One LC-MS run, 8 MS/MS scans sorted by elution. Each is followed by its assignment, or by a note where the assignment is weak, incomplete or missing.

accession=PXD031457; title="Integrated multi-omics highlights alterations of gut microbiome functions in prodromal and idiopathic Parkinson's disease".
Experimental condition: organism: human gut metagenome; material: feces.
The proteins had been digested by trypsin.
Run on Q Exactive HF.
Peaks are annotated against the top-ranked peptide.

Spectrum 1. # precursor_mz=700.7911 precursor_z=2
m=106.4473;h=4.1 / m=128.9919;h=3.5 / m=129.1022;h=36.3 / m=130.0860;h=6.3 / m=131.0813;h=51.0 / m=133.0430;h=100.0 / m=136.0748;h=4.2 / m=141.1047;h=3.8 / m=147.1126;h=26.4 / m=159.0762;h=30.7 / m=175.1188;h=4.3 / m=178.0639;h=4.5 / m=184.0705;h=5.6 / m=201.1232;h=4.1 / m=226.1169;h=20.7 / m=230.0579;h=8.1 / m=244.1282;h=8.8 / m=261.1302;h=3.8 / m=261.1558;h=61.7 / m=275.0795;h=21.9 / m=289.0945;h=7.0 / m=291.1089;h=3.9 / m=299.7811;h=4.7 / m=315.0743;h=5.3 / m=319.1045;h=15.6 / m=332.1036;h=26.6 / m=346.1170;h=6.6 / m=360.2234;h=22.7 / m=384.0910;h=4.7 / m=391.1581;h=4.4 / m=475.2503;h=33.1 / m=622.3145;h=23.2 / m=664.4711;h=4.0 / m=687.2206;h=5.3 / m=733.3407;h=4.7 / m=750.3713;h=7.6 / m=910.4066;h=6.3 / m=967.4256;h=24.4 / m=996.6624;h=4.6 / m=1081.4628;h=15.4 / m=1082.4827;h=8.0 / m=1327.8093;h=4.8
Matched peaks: 129.10 = y(1)-H2O, 130.09 = y(1)-NH3, 131.08 = a(2), 133.04 = immonium C(cam), 147.11 = y(1), 159.08 = b(2), 244.13 = y(2)-NH3, 261.16 = y(2), 275.08 = internal C(cam)N, 289.09 = internal C(cam)Q, 291.11 = a(3), 319.10 = b(3), 332.10 = internal C(cam)NG, 346.12 = internal AC(cam)N, 360.22 = y(3), 391.16 = internal QFD, 475.25 = y(4), 622.31 = y(5), 733.34 = y(6)-NH3, 750.37 = y(6), 910.41 = y(7), 967.43 = y(8), 1081.46 = y(9), 1082.48 = y(9) 13C
Proposed peptide: SAC(cam)NGC(cam)QFDVNK via the M+1 peak - confident
Modified residues: carbamidomethylation on C3 and carbamidomethylation on C6
Monoisotopic mass: 1398.5656 Da

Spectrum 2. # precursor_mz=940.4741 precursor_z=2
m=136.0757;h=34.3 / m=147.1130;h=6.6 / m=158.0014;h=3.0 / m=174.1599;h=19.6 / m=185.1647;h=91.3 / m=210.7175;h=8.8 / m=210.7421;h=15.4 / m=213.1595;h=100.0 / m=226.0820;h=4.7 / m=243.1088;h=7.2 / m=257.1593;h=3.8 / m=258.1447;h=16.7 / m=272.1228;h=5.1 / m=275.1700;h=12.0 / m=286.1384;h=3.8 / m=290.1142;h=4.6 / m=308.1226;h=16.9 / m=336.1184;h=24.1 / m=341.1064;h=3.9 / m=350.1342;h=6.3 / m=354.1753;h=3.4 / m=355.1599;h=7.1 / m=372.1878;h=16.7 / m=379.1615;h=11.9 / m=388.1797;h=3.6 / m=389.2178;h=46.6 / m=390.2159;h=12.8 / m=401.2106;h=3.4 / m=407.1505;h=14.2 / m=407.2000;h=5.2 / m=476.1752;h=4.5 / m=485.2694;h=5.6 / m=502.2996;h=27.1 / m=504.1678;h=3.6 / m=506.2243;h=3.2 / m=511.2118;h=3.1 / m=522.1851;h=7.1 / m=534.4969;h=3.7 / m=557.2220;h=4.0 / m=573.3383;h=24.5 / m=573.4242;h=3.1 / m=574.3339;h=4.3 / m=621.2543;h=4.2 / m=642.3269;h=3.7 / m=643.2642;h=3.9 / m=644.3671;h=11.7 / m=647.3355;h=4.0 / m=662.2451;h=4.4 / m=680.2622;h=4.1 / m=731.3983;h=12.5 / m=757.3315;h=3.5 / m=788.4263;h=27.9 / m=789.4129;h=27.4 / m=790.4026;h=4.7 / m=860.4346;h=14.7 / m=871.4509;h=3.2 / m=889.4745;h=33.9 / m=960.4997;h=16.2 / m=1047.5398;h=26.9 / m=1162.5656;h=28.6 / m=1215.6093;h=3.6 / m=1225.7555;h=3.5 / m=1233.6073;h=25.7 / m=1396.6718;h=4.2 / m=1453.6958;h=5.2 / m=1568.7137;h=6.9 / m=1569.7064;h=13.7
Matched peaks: 136.08 = immonium Y, 147.11 = y(1), 185.16 = a(2), 213.16 = b(2), 243.11 = internal NQ, 257.16 = y(2)-H2O, 258.14 = y(2)-NH3, 272.12 = internal VN(deam)G, 275.17 = y(2), 336.12 = internal N(deam)GY, 350.13 = internal YAD, 372.19 = y(3)-NH3, 389.22 = y(3), 390.22 = y(3) 13C, 407.15 = internal N(deam)GYA, 485.27 = y(4)-NH3, 502.30 = y(4), 573.34 = y(5), 574.33 = y(5) 13C, 644.37 = y(6), 647.34 = b(6), 731.40 = y(7), 788.43 = y(8), 871.45 = y(9)-H2O, 889.47 = y(9), 960.50 = y(10), 1047.54 = y(11), 1162.57 = y(12), 1215.61 = y(13)-H2O, 1233.61 = y(13), 1396.67 = y(14), 1453.70 = y(15), 1568.71 = y(16)
Proposed peptide: LVVN(deam)GYADSATGSAAINQK - probable
Modified residues: deamidation on N4
Monoisotopic mass: 1878.9323 Da
Precursor mass error: +0.7 ppm

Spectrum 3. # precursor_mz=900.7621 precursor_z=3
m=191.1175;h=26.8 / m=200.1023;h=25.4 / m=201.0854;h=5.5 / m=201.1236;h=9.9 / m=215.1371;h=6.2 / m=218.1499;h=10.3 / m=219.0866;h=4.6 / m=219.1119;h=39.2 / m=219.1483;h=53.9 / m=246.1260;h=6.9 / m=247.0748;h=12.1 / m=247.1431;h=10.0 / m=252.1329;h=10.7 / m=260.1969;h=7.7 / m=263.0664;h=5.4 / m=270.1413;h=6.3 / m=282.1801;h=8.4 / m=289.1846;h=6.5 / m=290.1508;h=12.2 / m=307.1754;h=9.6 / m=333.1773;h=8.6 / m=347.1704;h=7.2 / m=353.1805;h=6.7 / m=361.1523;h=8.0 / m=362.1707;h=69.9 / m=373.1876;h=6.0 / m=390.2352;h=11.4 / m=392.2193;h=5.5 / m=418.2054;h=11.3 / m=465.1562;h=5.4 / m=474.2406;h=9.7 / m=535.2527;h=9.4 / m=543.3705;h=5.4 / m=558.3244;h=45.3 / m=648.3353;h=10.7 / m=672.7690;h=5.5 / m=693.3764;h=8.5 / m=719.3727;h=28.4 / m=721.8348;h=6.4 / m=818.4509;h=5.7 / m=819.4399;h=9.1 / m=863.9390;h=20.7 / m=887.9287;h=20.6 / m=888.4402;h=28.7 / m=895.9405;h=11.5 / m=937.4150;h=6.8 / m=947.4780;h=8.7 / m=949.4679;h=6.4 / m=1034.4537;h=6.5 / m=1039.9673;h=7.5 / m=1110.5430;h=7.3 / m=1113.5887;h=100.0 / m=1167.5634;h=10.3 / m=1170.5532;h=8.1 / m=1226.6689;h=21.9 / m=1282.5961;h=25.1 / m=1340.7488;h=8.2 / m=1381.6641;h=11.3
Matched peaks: 201.12 = y(2)-NH3, 218.15 = y(2), 219.15 = a(2), 247.14 = b(2), 252.13 = internal PAT-H2O, 270.14 = internal PAT, 282.18 = internal LPA, 289.18 = y(3), 362.17 = b(3), 390.24 = y(4), 558.32 = y(6), 863.94 = y(16)-CH4SO++, 895.94 = y(16)++
Proposed peptide: FVDMLTSDPEDVRNDM(ox)FLPATAAK via the M+1 peak - possible; FVDM(ox)LTSDPEDVRNDMFLPATAAK via the M+1 peak - unlikely

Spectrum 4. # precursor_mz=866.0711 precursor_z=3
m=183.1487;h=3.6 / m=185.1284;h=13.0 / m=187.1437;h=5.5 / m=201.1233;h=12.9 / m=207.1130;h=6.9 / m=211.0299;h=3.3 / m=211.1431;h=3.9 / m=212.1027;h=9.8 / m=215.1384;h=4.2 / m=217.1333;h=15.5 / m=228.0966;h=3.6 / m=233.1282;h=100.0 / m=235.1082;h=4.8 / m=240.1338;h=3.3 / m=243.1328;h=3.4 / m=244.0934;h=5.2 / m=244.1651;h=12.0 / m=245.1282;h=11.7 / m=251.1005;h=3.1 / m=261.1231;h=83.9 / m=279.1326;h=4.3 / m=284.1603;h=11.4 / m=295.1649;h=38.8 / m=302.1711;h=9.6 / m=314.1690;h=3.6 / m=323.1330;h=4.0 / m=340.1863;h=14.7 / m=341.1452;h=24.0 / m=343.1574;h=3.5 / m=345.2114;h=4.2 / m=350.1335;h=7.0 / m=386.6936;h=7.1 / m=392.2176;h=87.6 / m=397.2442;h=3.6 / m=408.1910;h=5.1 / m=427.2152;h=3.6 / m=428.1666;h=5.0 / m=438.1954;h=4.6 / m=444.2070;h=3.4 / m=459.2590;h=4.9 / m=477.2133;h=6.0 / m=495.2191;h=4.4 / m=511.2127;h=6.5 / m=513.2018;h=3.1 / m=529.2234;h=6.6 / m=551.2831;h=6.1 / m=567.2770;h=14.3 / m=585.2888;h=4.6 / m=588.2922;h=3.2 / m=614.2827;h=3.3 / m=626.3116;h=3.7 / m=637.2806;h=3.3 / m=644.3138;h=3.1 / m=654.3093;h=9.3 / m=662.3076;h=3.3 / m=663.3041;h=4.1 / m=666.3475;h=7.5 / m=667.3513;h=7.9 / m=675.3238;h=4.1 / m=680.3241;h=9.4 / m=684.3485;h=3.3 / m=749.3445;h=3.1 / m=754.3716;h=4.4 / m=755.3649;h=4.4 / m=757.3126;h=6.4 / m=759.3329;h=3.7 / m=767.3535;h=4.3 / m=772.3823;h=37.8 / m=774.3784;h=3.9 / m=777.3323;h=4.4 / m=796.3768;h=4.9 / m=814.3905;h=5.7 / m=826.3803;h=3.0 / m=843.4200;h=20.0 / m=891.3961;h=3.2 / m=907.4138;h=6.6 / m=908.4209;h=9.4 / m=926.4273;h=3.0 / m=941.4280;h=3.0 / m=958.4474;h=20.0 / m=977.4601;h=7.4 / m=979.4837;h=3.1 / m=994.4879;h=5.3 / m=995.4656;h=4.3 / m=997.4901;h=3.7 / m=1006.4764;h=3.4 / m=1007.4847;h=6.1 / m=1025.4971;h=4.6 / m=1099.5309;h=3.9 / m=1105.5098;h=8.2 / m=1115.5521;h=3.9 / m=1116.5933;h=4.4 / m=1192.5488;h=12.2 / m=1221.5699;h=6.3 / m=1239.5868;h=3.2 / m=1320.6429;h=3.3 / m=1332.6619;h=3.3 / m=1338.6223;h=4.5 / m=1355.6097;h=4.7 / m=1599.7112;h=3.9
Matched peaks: 201.12 = b(2), 244.17 = y(2), 284.16 = b(3)-H2O, 302.17 = b(3), 343.16 = internal IGGD, 345.21 = y(3), 350.13 = internal SFD, 386.69 = y(7)++, 397.24 = b(4)-H2O, 408.19 = internal YPF, 459.26 = y(4), 495.22 = internal PFYS, 513.20 = internal YSFD, 529.22 = internal PSENT, 588.29 = y(5), 626.31 = b(7)-H2O, 644.31 = b(7), 675.32 = y(6), 754.37 = y(7)-H2O, 755.36 = y(7)-NH3, 757.31 = internal PFYSFD, 772.38 = y(7), 814.39 = b(9)-H2O, 826.38 = y(8)-NH3, 843.42 = y(8), 941.43 = y(9)-NH3, 958.45 = y(9), 977.46 = b(10)-H2O, 995.47 = b(10), 1105.51 = y(10), 1192.55 = y(11), 1221.57 = b(12)-H2O, 1239.59 = b(12), 1355.61 = y(12), 1599.71 = y(14)
Proposed peptide: TVTIGGDSTYPFYSFDAPSENTPK via the M+2 peak - confident
Modified residues: none
Monoisotopic mass: 2593.1860 Da

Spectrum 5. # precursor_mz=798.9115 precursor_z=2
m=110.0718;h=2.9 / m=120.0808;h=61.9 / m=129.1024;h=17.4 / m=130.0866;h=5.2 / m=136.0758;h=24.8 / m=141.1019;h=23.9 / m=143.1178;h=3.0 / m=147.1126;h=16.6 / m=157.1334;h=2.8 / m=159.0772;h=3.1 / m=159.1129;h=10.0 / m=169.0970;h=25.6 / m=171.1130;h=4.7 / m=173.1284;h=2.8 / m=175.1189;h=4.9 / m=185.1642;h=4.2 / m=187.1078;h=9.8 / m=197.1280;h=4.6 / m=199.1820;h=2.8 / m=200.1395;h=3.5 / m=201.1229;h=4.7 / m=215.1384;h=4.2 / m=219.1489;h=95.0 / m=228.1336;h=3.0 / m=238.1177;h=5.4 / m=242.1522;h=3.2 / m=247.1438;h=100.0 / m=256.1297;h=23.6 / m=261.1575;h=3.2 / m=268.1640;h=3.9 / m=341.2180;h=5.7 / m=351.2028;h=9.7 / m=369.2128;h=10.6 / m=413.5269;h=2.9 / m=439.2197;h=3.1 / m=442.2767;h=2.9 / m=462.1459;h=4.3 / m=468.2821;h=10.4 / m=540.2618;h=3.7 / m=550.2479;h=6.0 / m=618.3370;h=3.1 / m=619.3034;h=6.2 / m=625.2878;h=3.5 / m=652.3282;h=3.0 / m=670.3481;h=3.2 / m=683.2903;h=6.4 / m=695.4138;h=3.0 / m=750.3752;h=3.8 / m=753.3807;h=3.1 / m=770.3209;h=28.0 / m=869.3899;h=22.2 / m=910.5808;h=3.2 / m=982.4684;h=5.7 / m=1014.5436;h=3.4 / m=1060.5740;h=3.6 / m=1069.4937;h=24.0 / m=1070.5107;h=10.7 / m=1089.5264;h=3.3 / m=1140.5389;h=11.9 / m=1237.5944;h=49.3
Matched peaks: 120.08 = immonium F, 129.10 = y(1)-H2O, 130.09 = y(1)-NH3, 136.08 = immonium Y, 141.10 = internal PA-CO, 147.11 = y(1), 159.08 = internal AS, 159.11 = internal VS-CO, 169.10 = internal PA, 173.13 = internal SL-CO, 187.11 = internal VS, 201.12 = internal SL, 219.15 = a(2), 238.12 = internal PAS-H2O, 247.14 = b(2), 256.13 = internal PAS, 261.16 = internal FI, 369.21 = internal IPAS, 439.22 = y(3), 468.28 = internal PASLV, 550.25 = y(4)-H2O, 619.30 = y(11)++, 683.29 = y(5), 770.32 = y(6), 869.39 = y(7), 982.47 = y(8), 1069.49 = y(9), 1070.51 = y(9) 13C, 1140.54 = y(10), 1237.59 = y(11)
Proposed peptide: VFIPASLVSDT(fo)YEK - possible; VFIPASLVS(fo)DTYEK - unlikely

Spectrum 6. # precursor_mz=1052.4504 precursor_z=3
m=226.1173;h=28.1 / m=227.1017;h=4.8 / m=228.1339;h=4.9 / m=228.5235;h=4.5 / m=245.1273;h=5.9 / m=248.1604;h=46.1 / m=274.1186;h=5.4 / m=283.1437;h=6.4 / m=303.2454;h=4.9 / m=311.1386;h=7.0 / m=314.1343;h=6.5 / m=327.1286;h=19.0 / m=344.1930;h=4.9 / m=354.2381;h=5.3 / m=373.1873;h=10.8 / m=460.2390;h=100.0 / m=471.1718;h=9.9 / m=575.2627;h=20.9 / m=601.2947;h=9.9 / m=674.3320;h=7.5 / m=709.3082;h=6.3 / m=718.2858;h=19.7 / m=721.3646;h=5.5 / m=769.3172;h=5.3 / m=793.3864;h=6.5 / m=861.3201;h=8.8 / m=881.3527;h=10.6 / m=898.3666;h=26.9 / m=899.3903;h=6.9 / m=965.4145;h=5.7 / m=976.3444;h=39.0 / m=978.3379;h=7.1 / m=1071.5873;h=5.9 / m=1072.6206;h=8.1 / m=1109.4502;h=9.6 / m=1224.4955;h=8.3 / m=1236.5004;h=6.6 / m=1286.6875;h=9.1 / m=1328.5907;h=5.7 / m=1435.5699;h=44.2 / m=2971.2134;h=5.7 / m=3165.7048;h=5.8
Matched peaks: 226.12 = internal PQ, 248.16 = y(2), 274.12 = internal C(cam)L, 283.14 = a(2), 311.14 = b(2), 314.13 = internal PDT, 327.13 = internal PND, 373.19 = internal PQF, 460.24 = y(4), 471.17 = b(3), 575.26 = y(5), 601.29 = internal PQFLD, 674.33 = y(6), 709.31 = y(13)-H2O++, 718.29 = y(13)++, 881.35 = b(7)-NH3, 898.37 = b(7), 965.41 = y(8), 1109.45 = y(10), 1224.50 = y(11), 1435.57 = y(13)
Proposed peptide: YFC(cam)LENAPQFLDGYPNDGSC(cam)MVDPDTK via the M+2 peak - probable
Modified residues: carbamidomethylation on C3 and carbamidomethylation on C20
Monoisotopic mass: 3152.3202 Da

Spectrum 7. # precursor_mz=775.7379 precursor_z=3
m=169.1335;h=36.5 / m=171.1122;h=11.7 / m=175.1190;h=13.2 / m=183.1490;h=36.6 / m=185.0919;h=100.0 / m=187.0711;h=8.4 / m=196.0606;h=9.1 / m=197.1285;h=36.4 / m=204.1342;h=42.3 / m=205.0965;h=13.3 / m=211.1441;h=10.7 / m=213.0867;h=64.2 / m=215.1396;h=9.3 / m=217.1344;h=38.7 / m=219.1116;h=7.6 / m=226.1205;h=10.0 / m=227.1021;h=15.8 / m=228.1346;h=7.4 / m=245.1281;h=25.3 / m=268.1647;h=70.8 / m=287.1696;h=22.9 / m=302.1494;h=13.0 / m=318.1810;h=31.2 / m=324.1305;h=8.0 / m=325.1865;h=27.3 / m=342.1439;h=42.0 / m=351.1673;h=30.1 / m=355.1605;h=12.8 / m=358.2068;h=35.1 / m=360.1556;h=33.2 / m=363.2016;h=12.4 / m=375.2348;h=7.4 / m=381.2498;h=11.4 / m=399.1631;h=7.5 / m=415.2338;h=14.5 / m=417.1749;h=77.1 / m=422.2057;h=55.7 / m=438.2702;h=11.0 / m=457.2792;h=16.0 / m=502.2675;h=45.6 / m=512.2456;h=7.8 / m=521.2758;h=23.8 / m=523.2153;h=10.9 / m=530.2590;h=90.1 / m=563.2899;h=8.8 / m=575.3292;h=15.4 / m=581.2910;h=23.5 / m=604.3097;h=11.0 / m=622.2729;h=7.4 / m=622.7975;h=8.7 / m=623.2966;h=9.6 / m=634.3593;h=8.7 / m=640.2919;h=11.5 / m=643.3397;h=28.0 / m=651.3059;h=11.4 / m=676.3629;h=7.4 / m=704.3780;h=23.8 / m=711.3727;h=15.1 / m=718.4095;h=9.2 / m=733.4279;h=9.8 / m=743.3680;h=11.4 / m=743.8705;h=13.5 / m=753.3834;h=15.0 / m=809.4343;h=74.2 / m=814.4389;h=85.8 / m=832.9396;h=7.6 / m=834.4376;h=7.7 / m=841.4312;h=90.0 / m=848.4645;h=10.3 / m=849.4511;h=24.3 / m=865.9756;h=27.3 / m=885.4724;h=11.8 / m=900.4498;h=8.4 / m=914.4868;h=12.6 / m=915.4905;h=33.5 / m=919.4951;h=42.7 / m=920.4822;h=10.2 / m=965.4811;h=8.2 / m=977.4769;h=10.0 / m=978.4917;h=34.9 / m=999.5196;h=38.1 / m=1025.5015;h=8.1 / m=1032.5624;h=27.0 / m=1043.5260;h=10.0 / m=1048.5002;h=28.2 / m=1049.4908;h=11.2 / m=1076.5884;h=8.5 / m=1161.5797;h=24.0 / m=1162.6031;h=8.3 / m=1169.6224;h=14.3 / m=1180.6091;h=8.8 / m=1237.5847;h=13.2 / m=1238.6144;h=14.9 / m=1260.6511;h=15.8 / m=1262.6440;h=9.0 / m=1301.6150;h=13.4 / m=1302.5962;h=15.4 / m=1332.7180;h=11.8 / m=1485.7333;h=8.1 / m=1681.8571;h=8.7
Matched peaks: 185.09 = a(2), 204.13 = y(2), 213.09 = b(2), 268.16 = internal PVA, 287.17 = y(3)-CH4SO, 302.15 = internal PFG, 318.18 = internal FGL, 324.13 = internal GHE, 342.14 = b(3)-H2O, 351.17 = y(3), 358.21 = y(4)-CH4SO, 360.16 = b(3), 381.25 = internal GLIP, 399.16 = b(4)-H2O, 415.23 = internal PFGL, 417.17 = b(4), 422.21 = y(4), 438.27 = internal PVALG, 457.28 = y(5)-CH4SO, 502.27 = a(5), 512.25 = b(5)-H2O, 521.28 = y(5), 530.26 = b(5), 575.33 = internal PVALGH, 622.80 = y(12)++, 623.30 = y(12)++ 13C, 634.36 = y(6), 643.34 = b(6), 651.31 = y(13)++, 711.37 = y(15)-CH4SO++, 743.37 = y(15)++, 743.87 = y(15)++ 13C, 809.43 = y(17)-CH4SO++, 841.43 = y(17)++, 914.49 = y(10)-CH4SO, 915.49 = y(10)-CH4SO 13C, 978.49 = y(10), 1043.53 = y(11)-CH4SO, 1162.60 = prec++, 1180.61 = y(12)-CH4SO, 1301.62 = y(13), 1485.73 = y(15), 1681.86 = y(17)
Proposed peptide: DPFGLIPVALGHEGTGEIVAM(ox)GK via the M+1 peak - confident
Modified residues: oxidation on M21
Monoisotopic mass: 2323.1882 Da

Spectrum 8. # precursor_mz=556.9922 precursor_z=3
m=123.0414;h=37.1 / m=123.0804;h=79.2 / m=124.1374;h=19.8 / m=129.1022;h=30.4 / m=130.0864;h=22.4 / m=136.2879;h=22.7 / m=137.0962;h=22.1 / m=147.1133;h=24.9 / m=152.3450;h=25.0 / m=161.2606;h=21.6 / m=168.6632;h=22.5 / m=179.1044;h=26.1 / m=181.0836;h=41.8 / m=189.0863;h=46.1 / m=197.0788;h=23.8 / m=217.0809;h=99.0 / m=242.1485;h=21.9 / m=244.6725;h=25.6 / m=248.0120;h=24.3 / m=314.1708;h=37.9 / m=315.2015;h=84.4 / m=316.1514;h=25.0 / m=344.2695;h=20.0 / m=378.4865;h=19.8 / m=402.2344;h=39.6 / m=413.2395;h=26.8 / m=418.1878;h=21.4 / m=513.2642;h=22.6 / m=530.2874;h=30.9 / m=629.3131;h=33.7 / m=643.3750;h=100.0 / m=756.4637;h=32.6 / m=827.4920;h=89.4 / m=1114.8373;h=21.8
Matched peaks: 129.10 = y(1)-H2O, 130.09 = y(1)-NH3, 147.11 = y(1), 189.09 = a(2), 217.08 = b(2), 242.15 = internal LQ, 314.17 = internal IAE, 315.20 = y(3), 316.15 = b(3), 402.23 = y(4), 413.24 = internal EVIA, 513.26 = y(5)-NH3, 530.29 = y(5), 629.31 = b(6), 643.38 = y(6), 756.46 = y(7), 827.49 = y(8)
Proposed peptide: SEVIAEIVALLQSPAK via the M+1 peak - confident
Modified residues: none
Monoisotopic mass: 1666.9505 Da